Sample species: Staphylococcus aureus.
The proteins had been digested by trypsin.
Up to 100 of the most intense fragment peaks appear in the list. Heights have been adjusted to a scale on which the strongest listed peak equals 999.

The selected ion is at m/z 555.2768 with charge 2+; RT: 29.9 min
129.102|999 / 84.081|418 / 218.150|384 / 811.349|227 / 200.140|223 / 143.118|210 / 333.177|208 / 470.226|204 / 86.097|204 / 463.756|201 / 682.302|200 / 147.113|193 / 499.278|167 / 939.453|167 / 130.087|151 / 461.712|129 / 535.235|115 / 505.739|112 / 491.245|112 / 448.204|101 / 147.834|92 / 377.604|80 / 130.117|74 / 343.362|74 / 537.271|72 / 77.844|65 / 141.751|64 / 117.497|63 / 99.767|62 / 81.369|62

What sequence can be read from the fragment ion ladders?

Neutral precursor mass: 1108.539 Da, from m/z 555.2768 at charge 2+.

We read the y series from the C-terminus, starting from water plus a proton (19.018):
y1 147.113: +128.095 = K
y2 218.150: +71.037 = A
y3 333.177: +115.027 = D
y4 448.204: +115.027 = a mass that would fit D
y5 535.235: +87.031 = S
y6 682.302: +147.067 = F
y7 811.349: +129.047 = E
y8 939.453: +128.104 = K
Last y -> MH+ (whole peptide): 170.09 = a gap that could be A + V, or G + L/I

Reading, N- to C-terminus: [170.09 Da]KEFS[115.027 Da]DAK (unresolved stretches are given as masses).

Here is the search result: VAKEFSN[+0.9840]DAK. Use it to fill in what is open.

Gap 170.09 -> VA (170.106)
Gap 115.027 -> N[+0.9840] (115.027)
Calculated mass 1108.540 Da; observed 1108.539 Da.

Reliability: almost certain
Annotation: 84.08 [imm K-NH3], 129.10 [y1-H2O], 130.09 [y1-NH3], 143.12 [a2], 147.11 [y1], 200.14 [y2-H2O], 218.15 [y2], 333.18 [y3], 448.20 [y4], 461.71 [y8-NH3++], 470.23 [y8++], 505.74 [y9++], 535.24 [y5], 682.30 [y6], 811.35 [y7], 939.45 [y8]